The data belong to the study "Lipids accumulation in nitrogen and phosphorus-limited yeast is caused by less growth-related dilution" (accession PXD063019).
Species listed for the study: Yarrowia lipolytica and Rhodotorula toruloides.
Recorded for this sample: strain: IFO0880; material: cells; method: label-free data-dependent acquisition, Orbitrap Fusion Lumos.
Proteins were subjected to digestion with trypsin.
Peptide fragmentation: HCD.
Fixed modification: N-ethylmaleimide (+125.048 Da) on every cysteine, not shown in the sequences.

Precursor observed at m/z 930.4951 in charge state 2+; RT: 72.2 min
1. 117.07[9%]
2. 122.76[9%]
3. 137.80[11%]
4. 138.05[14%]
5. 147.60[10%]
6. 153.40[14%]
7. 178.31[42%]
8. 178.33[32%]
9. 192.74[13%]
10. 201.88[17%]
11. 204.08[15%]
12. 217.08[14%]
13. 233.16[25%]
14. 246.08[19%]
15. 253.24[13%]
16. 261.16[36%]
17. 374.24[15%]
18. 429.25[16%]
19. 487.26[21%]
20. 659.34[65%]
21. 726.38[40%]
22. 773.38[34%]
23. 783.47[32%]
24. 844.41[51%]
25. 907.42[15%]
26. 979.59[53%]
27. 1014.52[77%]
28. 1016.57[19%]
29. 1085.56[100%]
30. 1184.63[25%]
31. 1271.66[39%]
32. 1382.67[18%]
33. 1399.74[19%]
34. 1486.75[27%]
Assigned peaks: y6 659.34 | y7 773.38 | y8 844.41 | y10 1014.52 | y11 1085.56 | y12 1184.63 | y13 1271.66 | y15 1486.75 | b2 261.16 | b3 374.24 | b10 1016.57 | b14 1399.74 | y14-NH3 1382.67 | a2 233.16 | TD internal 217.08
Suggested sequence: FLLSQSVAGLANPTDAQK (confidence 99%)
PTMs: none
Theoretical neutral mass: 1858.9789 Da
Precursor mass error: -1.7 ppm
Explained intensity: 59%
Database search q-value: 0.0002
Order not shown by the fragments: F1-L2, S4-Q5, G9-L10, P13-T14, D15-K18